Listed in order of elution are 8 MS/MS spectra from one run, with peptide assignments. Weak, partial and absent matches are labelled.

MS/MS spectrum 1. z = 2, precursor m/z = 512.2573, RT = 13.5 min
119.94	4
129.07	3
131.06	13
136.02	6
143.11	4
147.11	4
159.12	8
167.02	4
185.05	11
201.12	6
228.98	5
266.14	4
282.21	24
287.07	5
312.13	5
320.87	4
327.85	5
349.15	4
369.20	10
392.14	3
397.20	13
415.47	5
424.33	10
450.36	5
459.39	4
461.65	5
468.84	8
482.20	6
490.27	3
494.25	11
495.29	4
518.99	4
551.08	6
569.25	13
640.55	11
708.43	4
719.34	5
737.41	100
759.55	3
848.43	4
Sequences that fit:
1. SAQPASAEPR[Label:13C(6)15N(4)], 99%
Molecular formula: C35[13C]6H68N10[15N]4O16
Cleavages seen: 8 of 9
Ion assignments:
119.94	4	?
129.07	3	?
131.06	13	a2
136.02	6	?
143.11	4	?
147.11	4	?
159.12	8	b2
167.02	4	y1-H2O
185.05	11	y1
201.12	6	?
228.98	5	?
266.14	4	?
282.21	24	y2
287.07	5	b3
312.13	5	?
320.87	4	y6²⁺
327.85	5	?
349.15	4	?
369.20	10	y7²⁺
392.14	3	?
397.20	13	?
415.47	5	?
424.33	10	y8-H2O²⁺
450.36	5	?
459.39	4	?
461.65	5	?
468.84	8	y9²⁺
482.20	6	y4
490.27	3	?
494.25	11	?
495.29	4	?
518.99	4	?
551.08	6	?
569.25	13	y5
640.55	11	y6
708.43	4	?
719.34	5	y7-H2O
737.41	100	y7
759.55	3	?
848.43	4	y8-NH3

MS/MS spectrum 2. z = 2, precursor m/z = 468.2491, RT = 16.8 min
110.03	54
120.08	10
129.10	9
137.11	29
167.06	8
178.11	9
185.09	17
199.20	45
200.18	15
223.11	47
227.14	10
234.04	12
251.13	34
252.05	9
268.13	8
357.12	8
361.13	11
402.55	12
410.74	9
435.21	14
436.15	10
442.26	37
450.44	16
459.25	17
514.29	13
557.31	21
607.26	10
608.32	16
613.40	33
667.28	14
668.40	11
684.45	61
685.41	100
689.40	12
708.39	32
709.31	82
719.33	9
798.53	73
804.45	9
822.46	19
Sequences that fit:
1. HLQDLSGR[Label:13C(6)15N(4)], 99%
Molecular formula: C32[13C]6H64N10[15N]4O13
Cleavages seen: 6 of 7
Ion assignments:
110.03	54	?
120.08	10	?
129.10	9	?
137.11	29	?
167.06	8	y1-H2O
178.11	9	?
185.09	17	y1
199.20	45	?
200.18	15	?
223.11	47	a2
227.14	10	?
234.04	12	?
251.13	34	b2
252.05	9	?
268.13	8	?
357.12	8	?
361.13	11	b3-H2O
402.55	12	?
410.74	9	?
435.21	14	?
436.15	10	?
442.26	37	y4
450.44	16	?
459.25	17	precursor-H2O²⁺
514.29	13	?
557.31	21	y5
607.26	10	b5
608.32	16	?
613.40	33	?
667.28	14	?
668.40	11	?
684.45	61	?
685.41	100	y6
689.40	12	?
708.39	32	?
709.31	82	?
719.33	9	?
798.53	73	y7
804.45	9	?
822.46	19	?

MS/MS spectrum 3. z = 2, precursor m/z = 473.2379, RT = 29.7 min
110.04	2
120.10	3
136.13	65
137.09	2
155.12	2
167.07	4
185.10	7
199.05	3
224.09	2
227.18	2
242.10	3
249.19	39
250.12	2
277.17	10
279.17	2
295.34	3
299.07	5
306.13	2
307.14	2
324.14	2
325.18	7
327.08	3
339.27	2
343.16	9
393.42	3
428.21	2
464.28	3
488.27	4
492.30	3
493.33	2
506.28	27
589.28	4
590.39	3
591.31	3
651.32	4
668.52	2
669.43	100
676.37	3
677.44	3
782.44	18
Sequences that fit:
1. YLYYTGR[Label:13C(6)15N(4)], 99%
Molecular formula: C39[13C]6H62N6[15N]4O12
Cleavages seen: 6 of 6
Ion assignments:
110.04	2	?
120.10	3	?
136.13	65	?
137.09	2	?
155.12	2	?
167.07	4	y1-H2O
185.10	7	y1
199.05	3	?
224.09	2	y2-H2O
227.18	2	?
242.10	3	y2
249.19	39	a2
250.12	2	?
277.17	10	b2
279.17	2	?
295.34	3	?
299.07	5	?
306.13	2	?
307.14	2	?
324.14	2	?
325.18	7	y3-H2O
327.08	3	?
339.27	2	?
343.16	9	y3
393.42	3	?
428.21	2	?
464.28	3	precursor-H2O²⁺
488.27	4	y4-H2O
492.30	3	?
493.33	2	?
506.28	27	y4
589.28	4	?
590.39	3	?
591.31	3	?
651.32	4	y5-H2O
668.52	2	?
669.43	100	y5
676.37	3	a5
677.44	3	?
782.44	18	y6

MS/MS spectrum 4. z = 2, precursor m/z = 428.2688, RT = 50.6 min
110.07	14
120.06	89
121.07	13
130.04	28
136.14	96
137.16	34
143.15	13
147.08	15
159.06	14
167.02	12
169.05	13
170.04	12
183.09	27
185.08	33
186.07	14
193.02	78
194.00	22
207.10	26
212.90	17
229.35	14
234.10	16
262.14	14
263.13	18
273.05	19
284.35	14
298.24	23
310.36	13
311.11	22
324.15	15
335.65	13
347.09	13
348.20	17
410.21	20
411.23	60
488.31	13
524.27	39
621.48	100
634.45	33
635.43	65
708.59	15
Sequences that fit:
1. FSPILIR[Label:13C(6)15N(4)], 99%
Molecular formula: C35[13C]6H68N6[15N]4O9
Cleavages seen: 6 of 6
Ion assignments:
110.07	14	?
120.06	89	?
121.07	13	?
130.04	28	?
136.14	96	?
137.16	34	?
143.15	13	?
147.08	15	?
159.06	14	?
167.02	12	y1-H2O
169.05	13	?
170.04	12	?
183.09	27	?
185.08	33	y1
186.07	14	?
193.02	78	?
194.00	22	?
207.10	26	a2
212.90	17	?
229.35	14	?
234.10	16	?
262.14	14	?
263.13	18	?
273.05	19	?
284.35	14	?
298.24	23	y2
310.36	13	?
311.11	22	?
324.15	15	?
335.65	13	?
347.09	13	?
348.20	17	?
410.21	20	?
411.23	60	y3
488.31	13	?
524.27	39	y4
621.48	100	y5
634.45	33	?
635.43	65	?
708.59	15	y6

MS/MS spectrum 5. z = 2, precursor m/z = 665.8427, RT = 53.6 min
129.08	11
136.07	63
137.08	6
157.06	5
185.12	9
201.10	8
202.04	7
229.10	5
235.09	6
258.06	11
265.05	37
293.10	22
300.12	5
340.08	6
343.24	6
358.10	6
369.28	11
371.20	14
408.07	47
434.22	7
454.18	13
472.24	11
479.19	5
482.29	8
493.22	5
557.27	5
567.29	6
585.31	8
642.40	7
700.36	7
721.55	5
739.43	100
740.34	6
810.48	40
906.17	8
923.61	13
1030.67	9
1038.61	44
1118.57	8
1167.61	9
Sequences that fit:
1. YEDLAPC[Carbamidomethyl]ITLK[Label:13C(6)15N(2)], 99%
Molecular formula: C53[13C]6H95N11[15N]2O19S
Cleavages seen: 8 of 10
Ion assignments:
129.08	11	?
136.07	63	?
137.08	6	?
157.06	5	?
185.12	9	?
201.10	8	?
202.04	7	?
229.10	5	?
235.09	6	?
258.06	11	?
265.05	37	a2
293.10	22	b2
300.12	5	?
340.08	6	?
343.24	6	?
358.10	6	?
369.28	11	y3
371.20	14	?
408.07	47	b3
434.22	7	?
454.18	13	?
472.24	11	?
479.19	5	?
482.29	8	y4
493.22	5	a4
557.27	5	?
567.29	6	?
585.31	8	?
642.40	7	y5
700.36	7	?
721.55	5	y6-H2O
739.43	100	y6
740.34	6	y6 M+1
810.48	40	y7
906.17	8	?
923.61	13	y8
1030.67	9	?
1038.61	44	y9
1118.57	8	?
1167.61	9	y10

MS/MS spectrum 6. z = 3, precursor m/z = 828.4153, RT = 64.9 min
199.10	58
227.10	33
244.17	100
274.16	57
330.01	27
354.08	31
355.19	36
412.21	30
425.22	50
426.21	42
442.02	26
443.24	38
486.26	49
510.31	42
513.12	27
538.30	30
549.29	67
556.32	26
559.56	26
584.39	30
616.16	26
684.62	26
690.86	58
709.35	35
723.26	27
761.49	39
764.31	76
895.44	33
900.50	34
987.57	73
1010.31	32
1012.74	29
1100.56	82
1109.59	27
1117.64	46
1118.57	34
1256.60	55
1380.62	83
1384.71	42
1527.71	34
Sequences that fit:
1. LIAQAC[Carbamidomethyl]VSIFPDSGHFNVDNIR[Label:13C(6)15N(4)], 90%
Molecular formula: C103[13C]6H169N27[15N]4O33S
Cleavages seen: 5 of 21
Ion assignments:
199.10	58	a2
227.10	33	b2
244.17	100	?
274.16	57	?
330.01	27	?
354.08	31	?
355.19	36	?
412.21	30	y3
425.22	50	?
426.21	42	?
442.02	26	?
443.24	38	?
486.26	49	?
510.31	42	y13³⁺ or y4-NH3
513.12	27	y8²⁺
538.30	30	?
549.29	67	?
556.32	26	?
559.56	26	?
584.39	30	?
616.16	26	?
684.62	26	?
690.86	58	y12²⁺
709.35	35	?
723.26	27	y6-NH3
761.49	39	?
764.31	76	y13²⁺
895.44	33	?
900.50	34	?
987.57	73	?
1010.31	32	?
1012.74	29	?
1100.56	82	?
1109.59	27	?
1117.64	46	?
1118.57	34	?
1256.60	55	?
1380.62	83	y12
1384.71	42	?
1527.71	34	y13

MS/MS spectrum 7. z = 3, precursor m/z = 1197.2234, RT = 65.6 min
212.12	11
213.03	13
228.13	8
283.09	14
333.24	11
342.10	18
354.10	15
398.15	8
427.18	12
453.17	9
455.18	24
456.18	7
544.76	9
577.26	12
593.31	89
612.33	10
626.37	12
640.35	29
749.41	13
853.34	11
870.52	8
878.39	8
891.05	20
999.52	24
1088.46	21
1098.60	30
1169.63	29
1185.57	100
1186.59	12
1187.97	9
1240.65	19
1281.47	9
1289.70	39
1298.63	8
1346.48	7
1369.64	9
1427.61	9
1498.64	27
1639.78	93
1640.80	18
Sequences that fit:
1. [Carbamidomethyl]-LGLGIDEDEVAAEEPNAAVPDEIPPLEGDEDASR, 70%
Ion assignments:
212.12	11	?
213.03	13	?
228.13	8	b2
283.09	14	?
333.24	11	y3
342.10	18	?
354.10	15	?
398.15	8	b4
427.18	12	?
453.17	9	?
455.18	24	?
456.18	7	?
544.76	9	y10²⁺
577.26	12	y5
593.31	89	y11²⁺
612.33	10	?
626.37	12	b6
640.35	29	?
749.41	13	y7
853.34	11	?
870.52	8	b8
878.39	8	y8
891.05	20	b17²⁺
999.52	24	b9
1088.46	21	y10
1098.60	30	b10
1169.63	29	b11
1185.57	100	y11
1186.59	12	y11 M+1
1187.97	9	?
1240.65	19	b12
1281.47	9	?
1289.70	39	?
1298.63	8	y12
1346.48	7	?
1369.64	9	b13
1427.61	9	y13
1498.64	27	b14
1639.78	93	y15
1640.80	18	y15 M+1

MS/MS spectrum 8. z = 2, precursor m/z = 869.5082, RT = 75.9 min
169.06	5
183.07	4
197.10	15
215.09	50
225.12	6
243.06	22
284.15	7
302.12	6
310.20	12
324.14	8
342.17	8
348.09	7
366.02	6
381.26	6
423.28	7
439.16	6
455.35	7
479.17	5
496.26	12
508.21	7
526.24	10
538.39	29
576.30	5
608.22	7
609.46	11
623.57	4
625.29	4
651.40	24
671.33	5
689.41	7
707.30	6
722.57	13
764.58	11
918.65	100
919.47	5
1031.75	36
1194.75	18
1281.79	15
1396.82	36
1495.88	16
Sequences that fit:
1. EIVDSYLPVILDIIK[Label:13C(6)15N(2)], 99%
Molecular formula: C76[13C]6H136N14[15N]2O24
Cleavages seen: 10 of 14
Ion assignments:
169.06	5	?
183.07	4	?
197.10	15	?
215.09	50	a2
225.12	6	b2-H2O
243.06	22	b2
284.15	7	?
302.12	6	?
310.20	12	?
324.14	8	b3-H2O
342.17	8	b3
348.09	7	?
366.02	6	?
381.26	6	y3
423.28	7	?
439.16	6	b4-H2O
455.35	7	?
479.17	5	y4-NH3
496.26	12	y4
508.21	7	?
526.24	10	b5-H2O
538.39	29	?
576.30	5	?
608.22	7	?
609.46	11	y5
623.57	4	?
625.29	4	?
651.40	24	?
671.33	5	?
689.41	7	b6-H2O
707.30	6	b6
722.57	13	y6
764.58	11	?
918.65	100	y8
919.47	5	y8 M+1
1031.75	36	y9
1194.75	18	y10
1281.79	15	y11
1396.82	36	y12
1495.88	16	y13

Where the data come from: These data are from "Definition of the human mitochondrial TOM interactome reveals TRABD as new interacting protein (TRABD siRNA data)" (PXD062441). Organism: Homo sapiens. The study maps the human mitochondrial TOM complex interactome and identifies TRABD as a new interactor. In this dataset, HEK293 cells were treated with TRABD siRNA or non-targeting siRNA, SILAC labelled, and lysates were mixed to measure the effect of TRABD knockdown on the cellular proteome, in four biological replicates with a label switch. Recorded for this sample: strain: HEK293 Flp-In T-REx; material: whole cell lysate; medium: SILAC DMEM high glucose with 10% dialyzed FBS; time: 72 h after siRNA transfection; silac mix: TRABD siRNA versus non-targeting siRNA. The proteins were cleaved with trypsin. These are HCD spectra acquired on Orbitrap Ascend. Fragment masses are of low resolution, good to about 0.5 m/z.